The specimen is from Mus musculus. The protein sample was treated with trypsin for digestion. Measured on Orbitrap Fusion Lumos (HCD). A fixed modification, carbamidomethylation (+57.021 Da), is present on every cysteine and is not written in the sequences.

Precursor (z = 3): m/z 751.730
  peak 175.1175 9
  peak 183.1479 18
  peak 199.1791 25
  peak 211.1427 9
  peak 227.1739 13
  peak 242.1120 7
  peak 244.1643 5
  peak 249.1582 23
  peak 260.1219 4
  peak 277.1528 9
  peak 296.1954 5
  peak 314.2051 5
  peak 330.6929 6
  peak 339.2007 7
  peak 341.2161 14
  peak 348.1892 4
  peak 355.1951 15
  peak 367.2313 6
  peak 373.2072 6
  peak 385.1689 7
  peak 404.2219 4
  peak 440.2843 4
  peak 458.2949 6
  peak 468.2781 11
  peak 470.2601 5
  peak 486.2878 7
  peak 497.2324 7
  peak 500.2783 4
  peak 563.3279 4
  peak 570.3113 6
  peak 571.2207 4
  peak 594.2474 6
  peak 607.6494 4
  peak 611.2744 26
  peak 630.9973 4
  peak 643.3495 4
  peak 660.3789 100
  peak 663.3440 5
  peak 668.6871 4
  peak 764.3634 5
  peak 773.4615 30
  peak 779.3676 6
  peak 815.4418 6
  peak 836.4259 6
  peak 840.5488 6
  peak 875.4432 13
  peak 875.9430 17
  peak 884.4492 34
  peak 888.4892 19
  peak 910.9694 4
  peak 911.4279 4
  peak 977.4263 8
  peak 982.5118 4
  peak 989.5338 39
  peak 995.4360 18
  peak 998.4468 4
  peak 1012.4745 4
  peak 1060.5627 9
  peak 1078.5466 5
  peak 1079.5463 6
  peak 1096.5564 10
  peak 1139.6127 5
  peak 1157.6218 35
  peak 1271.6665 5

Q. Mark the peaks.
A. 175.1175: y1, 563.3279: y4, 660.3789: y5, 330.6929: y5++, 773.4615: y6, 888.4892: y7, 989.5338: y8, 1060.5627: y9, 1157.6218: y10, 1271.6665: y11, 884.4492: y16++, 227.1739: b2, 314.2051: b3, 486.2878: b5, 982.5118: b10, 1096.5564: b11, 643.3495: y5-NH3, 1139.6127: y10-H2O, 570.3113: y10-H2O++, 875.4432: y16-H2O++, 875.9430: y16-NH3++, 296.1954: b3-H2O, 367.2313: b4-H2O, 468.2781: b5-H2O, 1078.5466: b11-H2O, 199.1791: a2, 458.2949: a5, 183.1479: internal IP-CO, 211.1427: internal IP, 242.1120: internal SAT-H2O, 260.1219: internal SAT, 339.2007: internal PLQ, 373.2072: internal LSAT, 385.1689: internal PATN(deam), 497.2324: internal PPSSQ, 611.2744: internal PPSSQN, 1079.5463: b11-H2O isotope

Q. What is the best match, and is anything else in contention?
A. LLSATPPSSQNPATN(deam)IPLQFR
Est. probability: 0.99

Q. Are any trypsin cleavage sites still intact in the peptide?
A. No, none.